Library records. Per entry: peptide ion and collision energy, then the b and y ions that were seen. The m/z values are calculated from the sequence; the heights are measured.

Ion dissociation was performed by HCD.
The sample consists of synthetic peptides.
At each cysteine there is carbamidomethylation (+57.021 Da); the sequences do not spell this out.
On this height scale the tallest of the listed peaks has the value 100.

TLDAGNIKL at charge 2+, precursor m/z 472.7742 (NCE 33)
132.102   3 y_1
215.139   35 b_2
260.197   44 y_2
330.166   12 b_3
373.281   9 y_3
544.345   15 y_5
615.382   26 y_6
730.409   100 y_7
843.493   6 y_8

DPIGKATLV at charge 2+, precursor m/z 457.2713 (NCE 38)
118.086   85 y_1
213.087   100 b_2
231.170   33 y_2
326.171   26 b_3
332.218   10 y_3
342.190   1 b_7 2+
383.193   14 b_4
399.758   6 y_8 2+
403.255   3 y_4
511.287   10 b_5
531.350   9 y_5
582.325   16 b_6
588.372   39 y_6
683.372   15 b_7
701.456   12 y_7
796.456   2 b_8

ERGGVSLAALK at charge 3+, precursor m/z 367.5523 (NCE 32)
147.113   71 y_1
201.639   2 y_4 2+
258.181   1 y_5 2+
260.197   53 y_2
286.151   8 b_2
293.651   2 b_6 2+
331.234   31 y_3
400.194   60 b_4
402.271   100 y_4
499.262   42 b_5
515.355   18 y_5
586.294   58 b_6
602.387   16 y_6
699.378   9 b_7

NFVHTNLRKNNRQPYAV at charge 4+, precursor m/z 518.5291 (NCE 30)
118.086   64 y_1
189.123   37 y_2
262.119   35 b_2
361.187   18 b_3
449.239   3 y_4
498.246   3 b_4
498.939   11 b_12 3+
525.290   2 y_13 3+
541.626   24 b_13 3+
545.294   2 y_9 2+
570.976   46 y_14 3+
573.977   8 b_14 3+
603.999   51 y_15 3+
628.331   75 b_15 3+
652.010   100 b_16 3+
653.022   43 y_16 3+
679.886   5 y_11 2+
736.908   5 y_12 2+
747.905   9 b_12 2+
787.432   30 y_13 2+
811.935   10 b_13 2+
847.442   19 y_7
855.961   5 y_14 2+
941.993   3 b_15 2+

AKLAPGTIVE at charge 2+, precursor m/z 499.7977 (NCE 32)
148.060   100 y_1
200.139   15 b_2
247.129   72 y_2
313.223   15 b_3
384.261   24 b_4
615.335   35 y_6
639.382   52 b_7
752.466   85 b_8
851.535   15 b_9

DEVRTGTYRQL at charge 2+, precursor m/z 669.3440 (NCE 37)
132.102   3 y_1
245.077   46 b_2
260.160   4 y_2
344.145   4 b_3
416.262   3 y_3
497.775   3 y_8 2+
500.246   11 b_4
539.767   32 b_9 2+
547.309   100 y_9 2+
579.325   6 y_4
601.294   3 b_5
603.797   10 b_10 2+
611.831   71 y_10 2+
658.315   4 b_6
680.373   6 y_5
737.394   23 y_6
759.363   15 b_7
838.442   40 y_7
922.427   13 b_8
1078.528   2 b_9

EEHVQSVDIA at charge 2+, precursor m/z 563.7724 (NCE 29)
203.139   13 y_2
462.707   13 b_8 2+
495.220   14 b_4
519.249   7 b_9 2+
623.278   15 b_5
710.310   10 b_6
809.379   8 b_7
924.406   100 b_8

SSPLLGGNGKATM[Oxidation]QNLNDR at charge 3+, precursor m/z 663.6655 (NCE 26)
175.071   4 b_2
175.119   3 y_1
272.124   4 b_3
385.208   13 b_4
498.292   9 b_5
555.314   1 b_6
631.316   1 y_5
632.309   4 y_11 2+
689.331   3 y_12 2+
717.841   14 y_13 2+
746.352   100 y_14 2+
759.374   1 y_6
802.894   62 y_15 2+
859.436   13 y_16 2+
906.410   1 y_7
907.963   15 y_17 2+
1007.457   1 y_8
1078.495   3 y_9

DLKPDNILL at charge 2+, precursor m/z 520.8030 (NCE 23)
132.102   12 y_1
229.118   2 b_2
245.186   23 y_2
342.172   2 b_6 2+
357.213   1 b_3
398.714   13 b_7 2+
455.256   8 b_8 2+
683.336   29 b_6
796.420   100 b_7
812.488   5 y_7
909.504   17 b_8

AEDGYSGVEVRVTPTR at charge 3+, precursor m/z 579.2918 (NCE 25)
201.087   49 b_2
316.114   11 b_3
373.135   4 b_4
414.756   5 y_7 2+
479.277   5 y_8 2+
528.812   3 y_9 2+
536.199   3 b_5
557.322   24 y_10 2+
600.838   62 y_11 2+
682.370   14 y_12 2+
710.881   32 y_13 2+
768.394   100 y_14 2+
832.916   3 y_15 2+

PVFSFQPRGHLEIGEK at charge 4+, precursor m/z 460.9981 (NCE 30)
147.113   16 y_1
197.128   33 b_2
276.155   2 y_2
333.177   25 y_3
344.197   4 b_3
344.697   1 y_6 2+
385.202   2 b_10 3+
422.896   1 b_11 3+
431.229   4 b_4
446.261   27 y_4
465.910   7 b_12 3+
470.921   4 y_12 3+
499.932   7 y_13 3+
519.788   1 y_9 2+
548.955   17 y_14 3+
568.315   50 y_10 2+
575.304   16 y_5
577.299   18 b_10 2+
578.297   4 b_5
632.344   18 y_11 2+
633.841   4 b_11 2+
688.388   7 y_6
698.362   6 b_12 2+
705.878   50 y_12 2+
749.394   100 y_13 2+
783.415   2 b_14 2+
822.928   22 y_14 2+
882.468   2 y_8
1135.622   4 y_10